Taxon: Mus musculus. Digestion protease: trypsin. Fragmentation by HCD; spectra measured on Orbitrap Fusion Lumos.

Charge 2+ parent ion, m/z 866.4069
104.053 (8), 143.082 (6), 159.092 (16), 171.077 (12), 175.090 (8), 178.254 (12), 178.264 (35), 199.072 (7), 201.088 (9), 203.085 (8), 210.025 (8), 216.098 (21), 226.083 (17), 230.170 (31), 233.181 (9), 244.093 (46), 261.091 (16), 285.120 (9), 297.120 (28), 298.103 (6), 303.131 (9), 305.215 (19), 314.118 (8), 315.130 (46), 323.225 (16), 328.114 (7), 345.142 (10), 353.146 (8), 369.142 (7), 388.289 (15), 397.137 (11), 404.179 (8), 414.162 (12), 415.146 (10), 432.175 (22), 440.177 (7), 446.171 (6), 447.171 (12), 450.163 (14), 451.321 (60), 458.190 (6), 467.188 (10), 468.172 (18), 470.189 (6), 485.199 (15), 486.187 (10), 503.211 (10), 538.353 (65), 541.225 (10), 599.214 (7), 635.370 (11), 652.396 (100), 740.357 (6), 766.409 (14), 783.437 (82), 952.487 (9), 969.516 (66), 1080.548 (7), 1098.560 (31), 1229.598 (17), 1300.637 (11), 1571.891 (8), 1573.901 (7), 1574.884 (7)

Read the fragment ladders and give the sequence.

Precursor neutral mass is 1730.799 Da (m/z 866.4069, charge state 2+).

y ions in order from the C-terminus, measured from water plus a proton (19.018):
y1 451.321: +432.303 = K(+304.21)
y2 538.353: +87.032 = S
y3 652.396: +114.043 = N
y4 783.437: +131.041 = M
y5 969.516: +186.079 = W
y6 1098.560: +129.044 = E
y7 1229.598: +131.038 = M
y8 1300.637: +71.039 = A
Spacing between the final y ion and MH+: 431.17 = a gap, left open

We read the b series from the N-terminus, starting from a proton (1.007):
b(n) 303.131: +302.124 = a gap, left open
b(n) 432.175: +129.044 = E
b(n) 503.211: +71.036 = A

Result: [302.124 Da]EAMEWMNSK[+304.2071], incomplete where a mass is shown.

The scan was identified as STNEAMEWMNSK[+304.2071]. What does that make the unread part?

302.124: STN, 302.123 by calculation
Total: 1730.793 Da calculated, 1730.799 Da from the precursor.

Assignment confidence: very strong, 99%
Peak assignments:
104.053,imm(M)
159.092,imm(W)
171.077,b2-H2O
175.090,int. AM-CO
201.088,int. EA
203.085,int. AM
216.098,int. TN
226.083,int. NE-H2O
244.093,int. NE
261.091,int. ME
285.120,b3-H2O
297.120,int. NEA-H2O
303.131,b3
305.215,intact tag
315.130,int. NEA
345.142,int. TNE
404.179,a4
414.162,b4-H2O
415.146,b4-NH3
432.175,b4
446.171,int. NEAM
447.171,int. MEW
451.321,y1
485.199,b5-H2O
486.187,b5-NH3
503.211,b5
538.353,y2
635.370,y3-NH3
652.396,y3
766.409,y4-NH3
783.437,y4
952.487,y5-NH3
969.516,y5
1080.548,y6-H2O
1098.560,y6
1229.598,y7
1300.637,y8